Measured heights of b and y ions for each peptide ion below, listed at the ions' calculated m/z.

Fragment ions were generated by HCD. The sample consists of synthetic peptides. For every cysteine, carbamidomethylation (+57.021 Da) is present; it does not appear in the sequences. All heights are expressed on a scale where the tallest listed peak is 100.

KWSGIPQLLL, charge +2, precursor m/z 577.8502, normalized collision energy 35
MZ 132.1019 INT 15 "y1"
MZ 245.1860 INT 42 "y2"
MZ 315.1815 INT 5 "b2"
MZ 335.1896 INT 8 "b6^2+"
MZ 358.2700 INT 2 "y3"
MZ 399.2189 INT 18 "b7^2+"
MZ 402.2136 INT 3 "b3"
MZ 455.7609 INT 10 "b8^2+"
MZ 459.2350 INT 2 "b4"
MZ 486.3286 INT 1 "y4"
MZ 512.3029 INT 2 "b9^2+"
MZ 572.3191 INT 100 "b5"
MZ 583.3813 INT 19 "y5"
MZ 669.3719 INT 9 "b6"
MZ 797.4304 INT 87 "b7"
MZ 910.5145 INT 59 "b8"
MZ 1023.5986 INT 5 "b9"

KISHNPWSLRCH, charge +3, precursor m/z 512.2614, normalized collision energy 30
MZ 156.0768 INT 41 "y1"
MZ 233.6423 INT 4 "b4^2+"
MZ 242.1863 INT 8 "b2"
MZ 290.6637 INT 28 "b5^2+"
MZ 293.1499 INT 2 "y4^2+"
MZ 316.1074 INT 6 "y2"
MZ 329.2183 INT 2 "b3"
MZ 336.6660 INT 5 "y5^2+"
MZ 339.1901 INT 12 "b6^2+"
MZ 429.7056 INT 5 "y6^2+"
MZ 432.2298 INT 17 "b7^2+"
MZ 466.2773 INT 19 "b4"
MZ 472.2085 INT 11 "y3"
MZ 475.7458 INT 5 "b8^2+"
MZ 478.2320 INT 68 "y7^2+"
MZ 535.2534 INT 31 "y8^2+"
MZ 580.3202 INT 23 "b5"
MZ 585.2926 INT 23 "y4"
MZ 603.7829 INT 18 "y9^2+"
MZ 610.3384 INT 4 "b10^2+"
MZ 647.2989 INT 95 "y10^2+"
MZ 672.3246 INT 100 "y5"
MZ 677.3729 INT 5 "b6"
MZ 690.3537 INT 9 "b11^2+"
MZ 703.8409 INT 49 "y11^2+"
MZ 858.4039 INT 16 "y6"
MZ 955.4567 INT 48 "y7"
MZ 1069.4996 INT 12 "y8"

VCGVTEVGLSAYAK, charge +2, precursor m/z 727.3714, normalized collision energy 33
MZ 147.1128 INT 13 "y1"
MZ 218.1499 INT 14 "y2"
MZ 260.1064 INT 63 "b2"
MZ 317.1278 INT 100 "b3"
MZ 381.2133 INT 20 "y3"
MZ 416.1962 INT 10 "b4"
MZ 452.2504 INT 16 "y4"
MZ 539.2824 INT 35 "y5"
MZ 646.2865 INT 6 "b6"
MZ 652.3665 INT 11 "y6"
MZ 709.3879 INT 61 "y7"
MZ 808.4564 INT 39 "y8"
MZ 937.4989 INT 26 "y9"
MZ 1038.5466 INT 89 "y10"
MZ 1137.6150 INT 9 "y11"
MZ 1194.6365 INT 53 "y12"
MZ 1354.6671 INT 2 "y13"

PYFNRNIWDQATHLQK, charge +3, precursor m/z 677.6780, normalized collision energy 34
MZ 147.1128 INT 100 "y1"
MZ 261.1234 INT 30 "b2"
MZ 275.1714 INT 16 "y2"
MZ 339.6715 INT 3 "b5^2+"
MZ 388.2554 INT 17 "y3"
MZ 396.6930 INT 18 "b6^2+"
MZ 453.2350 INT 6 "b7^2+"
MZ 525.3143 INT 18 "y4"
MZ 546.2747 INT 4 "b8^2+"
MZ 603.7881 INT 15 "b9^2+"
MZ 626.3621 INT 17 "y5"
MZ 667.8174 INT 6 "b10^2+"
MZ 677.3491 INT 62 "y11^2+"
MZ 678.3358 INT 30 "b5"
MZ 697.3992 INT 16 "y6"
MZ 703.3360 INT 4 "b11^2+"
MZ 755.3997 INT 4 "y12^2+"
MZ 792.3787 INT 34 "b6"
MZ 812.4211 INT 8 "y13^2+"
MZ 822.3893 INT 10 "b13^2+"
MZ 825.4577 INT 14 "y7"
MZ 878.9313 INT 3 "b14^2+"
MZ 885.9553 INT 36 "y14^2+"
MZ 905.4628 INT 30 "b7"
MZ 940.4847 INT 24 "y8"
MZ 967.4870 INT 37 "y15^2+"
MZ 1091.5421 INT 5 "b8"
MZ 1126.5640 INT 14 "y9"
MZ 1206.5691 INT 12 "b9"
MZ 1405.6648 INT 2 "b11"
MZ 1506.7124 INT 3 "b12"

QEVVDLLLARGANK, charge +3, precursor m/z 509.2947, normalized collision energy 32
MZ 147.1128 INT 29 "y1"
MZ 365.2219 INT 10 "y7^2+"
MZ 389.2143 INT 7 "y4"
MZ 421.7640 INT 28 "y8^2+"
MZ 478.3060 INT 48 "y9^2+"
MZ 535.8195 INT 100 "y10^2+"
MZ 585.3537 INT 98 "y11^2+"
MZ 616.3525 INT 47 "y6"
MZ 634.8879 INT 30 "y12^2+"
MZ 690.3857 INT 7 "b13^2+"
MZ 729.4366 INT 89 "y7"
MZ 842.5207 INT 31 "y8"
MZ 1070.6317 INT 13 "y10"